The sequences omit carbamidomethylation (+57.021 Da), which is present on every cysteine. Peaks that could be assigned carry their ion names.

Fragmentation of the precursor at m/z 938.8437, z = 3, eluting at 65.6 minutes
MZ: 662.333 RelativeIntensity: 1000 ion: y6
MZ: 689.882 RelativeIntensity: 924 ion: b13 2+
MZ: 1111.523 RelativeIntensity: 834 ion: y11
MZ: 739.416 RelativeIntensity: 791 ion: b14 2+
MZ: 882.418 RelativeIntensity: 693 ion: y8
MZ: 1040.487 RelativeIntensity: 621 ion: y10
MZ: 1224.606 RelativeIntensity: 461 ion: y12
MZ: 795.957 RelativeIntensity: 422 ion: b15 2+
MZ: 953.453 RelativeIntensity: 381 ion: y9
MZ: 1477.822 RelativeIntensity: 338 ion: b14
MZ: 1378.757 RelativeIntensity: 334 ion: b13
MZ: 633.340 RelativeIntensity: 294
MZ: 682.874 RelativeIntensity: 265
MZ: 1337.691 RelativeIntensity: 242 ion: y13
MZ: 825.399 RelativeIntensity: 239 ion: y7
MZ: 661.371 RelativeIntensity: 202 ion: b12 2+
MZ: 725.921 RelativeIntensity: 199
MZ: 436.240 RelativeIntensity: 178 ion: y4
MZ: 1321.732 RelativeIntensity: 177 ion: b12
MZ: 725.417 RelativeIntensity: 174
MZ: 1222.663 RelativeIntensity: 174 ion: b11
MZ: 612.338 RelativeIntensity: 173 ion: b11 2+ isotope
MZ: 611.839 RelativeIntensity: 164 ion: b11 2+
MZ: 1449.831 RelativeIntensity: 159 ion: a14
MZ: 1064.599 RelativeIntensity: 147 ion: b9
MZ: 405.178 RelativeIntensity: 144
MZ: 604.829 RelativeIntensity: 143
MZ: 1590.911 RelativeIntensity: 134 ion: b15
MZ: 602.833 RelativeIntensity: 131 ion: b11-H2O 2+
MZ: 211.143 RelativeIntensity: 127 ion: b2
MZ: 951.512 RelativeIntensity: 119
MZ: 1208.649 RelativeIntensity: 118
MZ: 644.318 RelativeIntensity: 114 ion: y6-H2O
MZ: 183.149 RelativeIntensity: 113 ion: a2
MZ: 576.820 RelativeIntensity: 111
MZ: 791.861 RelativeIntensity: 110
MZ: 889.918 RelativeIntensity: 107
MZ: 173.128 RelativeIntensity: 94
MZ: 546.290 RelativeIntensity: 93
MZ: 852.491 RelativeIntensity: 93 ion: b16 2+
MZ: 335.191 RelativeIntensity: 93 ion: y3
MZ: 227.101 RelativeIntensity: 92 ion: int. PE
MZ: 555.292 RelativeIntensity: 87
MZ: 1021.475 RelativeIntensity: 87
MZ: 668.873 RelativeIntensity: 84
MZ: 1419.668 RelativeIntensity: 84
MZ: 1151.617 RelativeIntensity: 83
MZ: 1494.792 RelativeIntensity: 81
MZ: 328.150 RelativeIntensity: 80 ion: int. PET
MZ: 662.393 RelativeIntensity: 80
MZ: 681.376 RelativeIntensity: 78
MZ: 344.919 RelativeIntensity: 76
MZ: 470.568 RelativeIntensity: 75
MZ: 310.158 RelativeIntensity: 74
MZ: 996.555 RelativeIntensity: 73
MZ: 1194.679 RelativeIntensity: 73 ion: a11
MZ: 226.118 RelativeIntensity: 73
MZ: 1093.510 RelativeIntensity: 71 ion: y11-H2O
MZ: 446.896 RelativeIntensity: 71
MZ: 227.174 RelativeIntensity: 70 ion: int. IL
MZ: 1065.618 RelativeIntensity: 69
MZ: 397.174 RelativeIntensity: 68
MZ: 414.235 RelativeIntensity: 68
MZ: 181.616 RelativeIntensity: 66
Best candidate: IPLQWRNGVSAVGVILASAGYPETSTK, probability 99%
Mods: none
Monoisotopic mass: 2813.5076 Da
Precursor mass error: +0.6 ppm
Observed mass: 2813.509 Da

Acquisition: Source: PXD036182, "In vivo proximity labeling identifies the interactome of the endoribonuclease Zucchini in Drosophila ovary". Sample species: Drosophila melanogaster. Experimental condition: material: ovary; extract: streptavidin-enriched biotinylated peptides. Proteolytic enzyme: trypsin. Setup: Orbitrap Eclipse, HCD.